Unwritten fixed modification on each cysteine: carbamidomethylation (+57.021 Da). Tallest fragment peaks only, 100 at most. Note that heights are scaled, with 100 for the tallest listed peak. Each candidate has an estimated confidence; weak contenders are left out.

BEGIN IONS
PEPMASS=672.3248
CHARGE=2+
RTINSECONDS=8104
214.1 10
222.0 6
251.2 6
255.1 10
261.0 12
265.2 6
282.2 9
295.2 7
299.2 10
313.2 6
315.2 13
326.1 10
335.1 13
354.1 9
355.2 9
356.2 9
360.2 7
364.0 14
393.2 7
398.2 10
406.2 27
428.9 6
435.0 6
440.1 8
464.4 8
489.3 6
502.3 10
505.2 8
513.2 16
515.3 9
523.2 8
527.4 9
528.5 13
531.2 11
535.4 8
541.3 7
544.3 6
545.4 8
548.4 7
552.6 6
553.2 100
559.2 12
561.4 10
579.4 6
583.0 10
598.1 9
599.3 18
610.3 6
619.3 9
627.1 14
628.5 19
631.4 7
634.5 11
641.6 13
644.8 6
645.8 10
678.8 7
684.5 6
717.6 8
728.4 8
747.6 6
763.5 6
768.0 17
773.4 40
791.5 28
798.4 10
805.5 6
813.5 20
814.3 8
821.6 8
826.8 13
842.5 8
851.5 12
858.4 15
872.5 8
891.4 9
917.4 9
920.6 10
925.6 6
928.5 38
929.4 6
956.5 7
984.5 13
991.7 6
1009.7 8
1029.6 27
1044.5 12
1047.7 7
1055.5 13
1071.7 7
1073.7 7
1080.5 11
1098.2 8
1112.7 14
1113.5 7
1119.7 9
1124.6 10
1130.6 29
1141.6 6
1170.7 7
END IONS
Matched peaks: b_2 214.1, b_3 315.2, y_2 335.1, b_4-H2O 398.2, y_3 406.2, y_8++ 515.3, b_5 531.2, y_4 553.2, a_7 763.5, b_7-H2O 773.4, b_7 791.5, y_6 813.5, y_6 isotope 814.3, b_8-H2O 920.6, y_7 928.5, y_7 isotope 929.4, b_9 1009.7, y_8 1029.6, y_9 1130.6, a_10 1141.6
Best match: VNTTDFIFACR [99%]
PTMs: only the fixed ones | Chemical formula: C59H90N16O18S | Calculated monoisotopic mass: 1342.6340 Da | Explained intensity: 37% | Bond coverage: 7 of 10 | Stretches of unproven order: V1-N2, F6-I7, C10-R11

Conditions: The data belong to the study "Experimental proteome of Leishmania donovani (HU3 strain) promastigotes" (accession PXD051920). Organism(s): Leishmania donovani. Digest: trypsin. Measurements were performed with LTQ Orbitrap Velos as the instrument. Fragment tolerance: 0.5 m/z.